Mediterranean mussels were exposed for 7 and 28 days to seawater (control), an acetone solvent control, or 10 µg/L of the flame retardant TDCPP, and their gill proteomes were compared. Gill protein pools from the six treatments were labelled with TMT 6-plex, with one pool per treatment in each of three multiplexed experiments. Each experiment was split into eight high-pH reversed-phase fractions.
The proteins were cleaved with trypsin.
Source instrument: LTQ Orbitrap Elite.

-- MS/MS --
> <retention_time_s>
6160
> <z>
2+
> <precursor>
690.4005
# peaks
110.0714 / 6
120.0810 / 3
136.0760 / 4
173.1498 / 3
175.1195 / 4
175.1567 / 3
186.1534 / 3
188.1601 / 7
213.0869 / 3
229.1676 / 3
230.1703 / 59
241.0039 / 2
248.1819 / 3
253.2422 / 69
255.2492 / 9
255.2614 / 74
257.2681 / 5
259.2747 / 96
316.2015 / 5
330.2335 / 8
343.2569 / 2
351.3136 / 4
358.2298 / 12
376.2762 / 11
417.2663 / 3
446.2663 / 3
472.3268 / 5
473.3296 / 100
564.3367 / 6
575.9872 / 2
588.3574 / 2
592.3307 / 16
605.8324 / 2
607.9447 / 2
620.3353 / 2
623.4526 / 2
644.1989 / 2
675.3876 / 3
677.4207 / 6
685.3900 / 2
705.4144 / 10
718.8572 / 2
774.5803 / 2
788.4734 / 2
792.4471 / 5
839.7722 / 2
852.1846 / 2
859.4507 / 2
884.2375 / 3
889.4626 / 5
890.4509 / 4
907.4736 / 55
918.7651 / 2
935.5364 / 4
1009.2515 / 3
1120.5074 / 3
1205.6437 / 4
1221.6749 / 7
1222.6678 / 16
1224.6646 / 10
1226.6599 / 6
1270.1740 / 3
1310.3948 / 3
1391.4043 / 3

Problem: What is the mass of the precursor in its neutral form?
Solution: That works out to 1378.786 Da: (m/z − 1.00728) × 2.

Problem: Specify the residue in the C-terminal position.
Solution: Lysine, K.

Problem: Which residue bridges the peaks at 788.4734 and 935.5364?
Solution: Gap of 147.0630 observed, consistent with residue mass 147.0684 for phenylalanine (F).

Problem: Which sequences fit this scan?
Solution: [TMT6plex]-QSFLSDPK[TMT6plex] (confidence 0.99)

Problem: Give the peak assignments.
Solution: 120.0810 F immonium, 230.1703 whole tag, 330.2335 a1, 358.2298 b1, 376.2762 y1, 417.2663 a2, 473.3296 y2, 564.3367 a3, 588.3574 y3, 592.3307 b3, 675.3876 y4, 677.4207 a4, 705.4144 b4, 788.4734 y5, 792.4471 b5, 889.4626 b6-18, 890.4509 b6-17, 907.4736 b6, 935.5364 y6